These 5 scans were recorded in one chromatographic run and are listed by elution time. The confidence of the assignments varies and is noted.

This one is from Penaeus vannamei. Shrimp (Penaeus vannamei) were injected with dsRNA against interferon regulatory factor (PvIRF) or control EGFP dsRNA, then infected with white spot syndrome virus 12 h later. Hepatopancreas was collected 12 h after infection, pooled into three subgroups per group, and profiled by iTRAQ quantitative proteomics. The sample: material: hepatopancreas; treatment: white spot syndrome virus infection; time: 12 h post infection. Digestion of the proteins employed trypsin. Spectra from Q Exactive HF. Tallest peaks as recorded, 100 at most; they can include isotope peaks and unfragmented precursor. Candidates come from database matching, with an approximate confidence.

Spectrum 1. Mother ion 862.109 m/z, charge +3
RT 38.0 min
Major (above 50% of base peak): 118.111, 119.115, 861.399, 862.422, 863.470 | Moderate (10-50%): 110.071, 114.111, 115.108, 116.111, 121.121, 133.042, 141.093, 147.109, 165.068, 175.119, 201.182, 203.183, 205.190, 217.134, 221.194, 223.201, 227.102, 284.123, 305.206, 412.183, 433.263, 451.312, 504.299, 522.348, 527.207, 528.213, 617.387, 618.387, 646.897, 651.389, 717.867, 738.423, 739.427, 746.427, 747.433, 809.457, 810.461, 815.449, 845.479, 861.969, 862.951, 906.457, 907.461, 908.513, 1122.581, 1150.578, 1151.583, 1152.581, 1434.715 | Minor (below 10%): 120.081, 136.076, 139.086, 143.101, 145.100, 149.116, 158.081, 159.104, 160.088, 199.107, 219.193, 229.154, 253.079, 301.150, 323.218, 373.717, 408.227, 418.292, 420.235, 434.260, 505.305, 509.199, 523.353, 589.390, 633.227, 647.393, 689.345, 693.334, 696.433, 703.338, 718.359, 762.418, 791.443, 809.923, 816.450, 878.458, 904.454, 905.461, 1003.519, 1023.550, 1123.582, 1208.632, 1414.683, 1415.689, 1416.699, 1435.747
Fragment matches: 451.312 -> y1, 522.348 -> y2, 651.389 -> y3, 738.423 -> y4, 809.457 -> y5, 908.513 -> y6, 1023.550 -> y7, 1208.632 -> y9, 1434.715 -> y11, 717.867 -> y11^2+, 433.263 -> b1, 504.299 -> b2, 617.387 -> b3, 746.427 -> b4, 906.457 -> b5, 1003.519 -> b6, 1150.578 -> b7, 791.443 -> y5-H2O, 1415.689 -> b10-H2O, 589.390 -> a3, 878.458 -> a5, 1122.581 -> a7, 284.123 -> internal PEG, 527.207 -> internal PEGQD, 133.042 -> immonium C(cam), 114.111 -> reporter, 115.108 -> reporter, 116.111 -> reporter, 118.111 -> reporter, 119.115 -> reporter, 121.121 -> reporter, 505.305 -> b2 isotope, 523.353 -> y2 isotope, 528.213 -> internal PEGQD isotope, 618.387 -> b3 isotope, 739.427 -> y4 isotope, 747.433 -> b4 isotope, 810.461 -> y5 isotope, 907.461 -> b5 isotope, 1123.582 -> a7 isotope, 1151.583 -> b7 isotope, 1152.581 -> b7 2nd isotope, 1416.699 -> b10-H2O isotope
Peptide: [iTRAQ8plex]-QAIEC[Carbamidomethyl]PFPEGQDVASEAK[iTRAQ8plex]
Match confidence: 99%
Not ruled out: none close
Molecular formula: C98[13C]14H178N28[15N]2O37S | Monoisotopic mass: 2583.3100 Da | Matched intensity: 55% | Bonds covered: 15 of 17 | Termini: one end was not made by the enzyme

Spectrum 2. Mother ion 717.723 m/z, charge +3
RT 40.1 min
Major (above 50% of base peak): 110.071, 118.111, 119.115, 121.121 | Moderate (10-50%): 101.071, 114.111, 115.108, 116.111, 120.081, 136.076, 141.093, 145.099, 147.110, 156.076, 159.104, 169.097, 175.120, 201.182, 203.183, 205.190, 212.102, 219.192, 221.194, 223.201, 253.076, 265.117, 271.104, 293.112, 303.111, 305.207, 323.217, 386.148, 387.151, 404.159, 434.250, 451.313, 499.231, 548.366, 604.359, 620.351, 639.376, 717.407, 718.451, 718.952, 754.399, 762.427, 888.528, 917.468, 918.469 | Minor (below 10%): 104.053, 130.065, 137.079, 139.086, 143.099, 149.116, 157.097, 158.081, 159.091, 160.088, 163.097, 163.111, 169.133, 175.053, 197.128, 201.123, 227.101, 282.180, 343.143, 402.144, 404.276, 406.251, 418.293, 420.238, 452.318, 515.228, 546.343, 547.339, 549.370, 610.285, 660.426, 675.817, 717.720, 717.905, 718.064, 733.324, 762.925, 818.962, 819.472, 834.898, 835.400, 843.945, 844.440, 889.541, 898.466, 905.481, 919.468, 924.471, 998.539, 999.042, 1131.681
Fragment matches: 156.076 -> y1, 271.104 -> y2, 402.144 -> y3, 515.228 -> y4, 406.251 -> b1, 620.351 -> b3, 905.481 -> b6, 762.427 -> b9^2+, 818.962 -> b10^2+, 998.539 -> b13^2+, 717.720 -> prec^3+, 104.053 -> immonium M, 110.071 -> immonium H, 114.111 -> reporter, 115.108 -> reporter, 116.111 -> reporter, 118.111 -> reporter, 119.115 -> reporter, 121.121 -> reporter, 762.925 -> b9^2+ isotope, 999.042 -> b13^2+ isotope
Peptide: [iTRAQ8plex]-TVDLGDK[iTRAQ8plex]GEIIMDH
Match confidence: 80%
Not ruled out: none close

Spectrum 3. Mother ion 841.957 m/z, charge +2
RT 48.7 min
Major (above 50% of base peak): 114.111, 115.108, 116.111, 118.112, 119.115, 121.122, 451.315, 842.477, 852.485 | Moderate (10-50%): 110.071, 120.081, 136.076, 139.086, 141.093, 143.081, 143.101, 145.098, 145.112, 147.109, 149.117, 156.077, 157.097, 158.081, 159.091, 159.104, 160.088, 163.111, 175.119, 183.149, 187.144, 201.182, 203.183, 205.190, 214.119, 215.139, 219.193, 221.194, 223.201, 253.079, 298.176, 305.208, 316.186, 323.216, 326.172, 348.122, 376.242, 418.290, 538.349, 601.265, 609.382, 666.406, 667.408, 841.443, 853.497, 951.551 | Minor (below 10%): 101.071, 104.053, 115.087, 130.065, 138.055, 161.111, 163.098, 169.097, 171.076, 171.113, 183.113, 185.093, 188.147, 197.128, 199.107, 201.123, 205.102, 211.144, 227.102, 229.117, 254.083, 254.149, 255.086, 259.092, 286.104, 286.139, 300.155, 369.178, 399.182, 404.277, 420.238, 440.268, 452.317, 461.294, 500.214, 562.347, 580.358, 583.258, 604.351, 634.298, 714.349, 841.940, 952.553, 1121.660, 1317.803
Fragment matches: 451.315 -> y1, 538.349 -> y2, 609.382 -> y3, 666.406 -> y4, 852.485 -> y5, 951.551 -> y6, 1121.660 -> y8, 215.139 -> b2, 316.186 -> b3, 197.128 -> b2-H2O, 298.176 -> b3-H2O, 601.265 -> b6-H2O, 714.349 -> b7-H2O, 187.144 -> a2, 286.139 -> internal DGL, 348.122 -> internal TMD, 104.053 -> immonium M, 159.091 -> immonium W, 114.111 -> reporter, 115.108 -> reporter, 116.111 -> reporter, 118.112 -> reporter, 119.115 -> reporter, 121.122 -> reporter, 188.147 -> a2 isotope, 452.317 -> y1 isotope, 667.408 -> y4 isotope, 952.553 -> y6 isotope
Peptide: TITMDGLVWGASK[iTRAQ8plex]
Match confidence: 99%
Not ruled out: none close
Molecular formula: C68[13C]7H123N18[15N]O22S | Monoisotopic mass: 1681.9016 Da | Matched intensity: 46% | Bonds covered: 9 of 12

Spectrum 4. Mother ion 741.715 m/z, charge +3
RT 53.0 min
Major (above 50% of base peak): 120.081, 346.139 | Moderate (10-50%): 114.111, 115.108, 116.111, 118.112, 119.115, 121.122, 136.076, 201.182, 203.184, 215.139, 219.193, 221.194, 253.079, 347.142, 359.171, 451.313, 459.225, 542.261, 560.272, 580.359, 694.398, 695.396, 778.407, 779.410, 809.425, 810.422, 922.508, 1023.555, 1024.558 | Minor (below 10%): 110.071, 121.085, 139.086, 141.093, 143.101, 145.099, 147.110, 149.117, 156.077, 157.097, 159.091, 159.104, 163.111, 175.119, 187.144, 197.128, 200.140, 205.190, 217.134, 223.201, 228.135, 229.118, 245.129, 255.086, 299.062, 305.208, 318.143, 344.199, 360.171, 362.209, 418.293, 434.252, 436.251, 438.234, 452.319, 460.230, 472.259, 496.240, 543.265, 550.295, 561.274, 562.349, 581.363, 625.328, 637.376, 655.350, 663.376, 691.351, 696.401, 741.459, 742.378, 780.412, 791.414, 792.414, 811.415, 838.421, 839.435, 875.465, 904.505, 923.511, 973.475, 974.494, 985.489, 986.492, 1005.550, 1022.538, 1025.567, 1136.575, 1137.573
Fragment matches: 451.313 -> y1, 580.359 -> y2, 973.475 -> y5, 436.251 -> b1, 550.295 -> b2, 663.376 -> b3, 778.407 -> b4, 875.465 -> b5, 1022.538 -> b6, 1136.575 -> b7, 562.349 -> y2-H2O, 136.076 -> immonium Y, 114.111 -> reporter, 115.108 -> reporter, 116.111 -> reporter, 118.112 -> reporter, 119.115 -> reporter, 121.122 -> reporter, 452.319 -> y1 isotope, 581.363 -> y2 isotope, 779.410 -> b4 isotope, 780.412 -> b4 2nd isotope, 1137.573 -> b7 isotope
Peptide: [iTRAQ8plex]-MNLDPFNLYDDEK[iTRAQ8plex] via the M+1 peak
Match confidence: 99%
Not ruled out: none close
Molecular formula: C85[13C]14H152N22[15N]2O31S | Monoisotopic mass: 2221.1186 Da | Matched intensity: 27% | Bonds covered: 10 of 12

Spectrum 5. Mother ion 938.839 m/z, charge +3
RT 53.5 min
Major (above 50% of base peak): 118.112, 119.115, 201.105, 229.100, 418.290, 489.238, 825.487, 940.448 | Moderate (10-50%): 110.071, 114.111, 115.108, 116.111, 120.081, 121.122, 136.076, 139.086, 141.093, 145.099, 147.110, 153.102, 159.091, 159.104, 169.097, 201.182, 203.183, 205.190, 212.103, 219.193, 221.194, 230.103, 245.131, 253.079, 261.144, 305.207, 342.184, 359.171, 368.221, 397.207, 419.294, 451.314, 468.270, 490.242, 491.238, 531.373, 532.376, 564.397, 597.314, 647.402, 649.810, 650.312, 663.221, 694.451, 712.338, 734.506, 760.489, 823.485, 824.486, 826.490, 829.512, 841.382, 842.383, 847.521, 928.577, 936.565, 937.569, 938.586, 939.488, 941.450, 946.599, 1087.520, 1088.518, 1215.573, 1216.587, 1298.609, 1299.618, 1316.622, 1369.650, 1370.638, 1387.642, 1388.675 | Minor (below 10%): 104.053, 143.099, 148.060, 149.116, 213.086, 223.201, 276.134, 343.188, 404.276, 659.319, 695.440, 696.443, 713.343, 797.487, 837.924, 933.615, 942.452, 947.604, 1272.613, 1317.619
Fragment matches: 451.314 -> y1, 564.397 -> y2, 734.506 -> y4, 933.615 -> y6, 647.402 -> b3, 760.489 -> b4, 847.521 -> b5, 946.599 -> b6, 829.512 -> b5-H2O, 928.577 -> b6-H2O, 104.053 -> immonium M, 136.076 -> immonium Y, 114.111 -> reporter, 115.108 -> reporter, 116.111 -> reporter, 118.112 -> reporter, 119.115 -> reporter, 121.122 -> reporter, 947.604 -> b6 isotope
Peptide: [iTRAQ8plex]-TQLLSVPDYGDN[Deamidated]MAAAQGLLK[iTRAQ8plex]
Match confidence: 80%
Not ruled out: [iTRAQ8plex]-TQLLSVPDYGDNMAAAQGLLK[iTRAQ8plex] via the M+1 peak [10%]